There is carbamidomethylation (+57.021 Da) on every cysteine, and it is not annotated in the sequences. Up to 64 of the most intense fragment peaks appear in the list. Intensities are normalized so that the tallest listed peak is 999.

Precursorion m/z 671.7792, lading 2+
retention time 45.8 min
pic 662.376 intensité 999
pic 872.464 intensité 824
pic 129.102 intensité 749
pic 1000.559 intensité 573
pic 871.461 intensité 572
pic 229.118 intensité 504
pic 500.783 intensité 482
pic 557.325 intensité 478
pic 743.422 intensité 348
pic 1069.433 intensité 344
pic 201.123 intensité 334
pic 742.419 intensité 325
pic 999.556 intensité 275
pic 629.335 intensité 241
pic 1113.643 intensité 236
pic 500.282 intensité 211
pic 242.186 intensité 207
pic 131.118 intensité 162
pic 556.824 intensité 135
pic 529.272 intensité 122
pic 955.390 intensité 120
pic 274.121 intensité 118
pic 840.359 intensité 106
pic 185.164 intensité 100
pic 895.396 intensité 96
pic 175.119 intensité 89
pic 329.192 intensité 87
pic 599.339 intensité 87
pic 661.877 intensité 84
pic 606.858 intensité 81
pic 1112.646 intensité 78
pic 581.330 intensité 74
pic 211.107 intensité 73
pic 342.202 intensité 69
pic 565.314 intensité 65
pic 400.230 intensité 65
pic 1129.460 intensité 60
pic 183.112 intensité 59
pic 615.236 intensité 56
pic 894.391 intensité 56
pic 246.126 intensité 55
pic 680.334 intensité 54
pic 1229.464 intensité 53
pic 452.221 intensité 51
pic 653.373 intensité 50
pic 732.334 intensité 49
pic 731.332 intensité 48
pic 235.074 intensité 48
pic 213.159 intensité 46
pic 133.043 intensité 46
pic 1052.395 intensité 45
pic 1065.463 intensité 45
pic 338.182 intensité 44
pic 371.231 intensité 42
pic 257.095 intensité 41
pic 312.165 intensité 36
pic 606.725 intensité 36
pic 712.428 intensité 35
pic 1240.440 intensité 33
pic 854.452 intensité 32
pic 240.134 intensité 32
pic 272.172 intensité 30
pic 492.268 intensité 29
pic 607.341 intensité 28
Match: LCNDCDLNYR
Confidence in the match: 90%
Theoretical neutral mass: 1341.5442 Da | Precursor error: -0.2 ppm | Neutral mass: 1341.544 Da | Residues whose order the peaks leave open: none
Peaks accounted for:
y(8): 1069.433
y(7): 955.390
b(2): 274.121
y(6): 840.359
y(1): 175.119
y(4): 565.314
y(9)^2: 615.236
a(2): 246.126
y(5): 680.334
y(9): 1229.464
y(3): 452.221
immonium C(cam): 133.043
y(2): 338.182
y(9)-17^2: 606.725
Likely co-fragmented peptide: EVIKEIQTAGPR (2+), giving b(2) 229.118, y(2) 272.172, y(3) 329.192, b(3) 342.202, y(4) 400.230, b(5) 599.339, y(6) 629.335, y(7) 742.419, y(8) 871.461, y(9) 999.556, y(10) 1112.646

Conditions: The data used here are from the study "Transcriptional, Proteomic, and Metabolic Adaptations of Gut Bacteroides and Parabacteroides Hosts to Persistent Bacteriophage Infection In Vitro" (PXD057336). Digestion enzyme: trypsin. MS/MS on Orbitrap Exploris 480, fragmentation by HCD.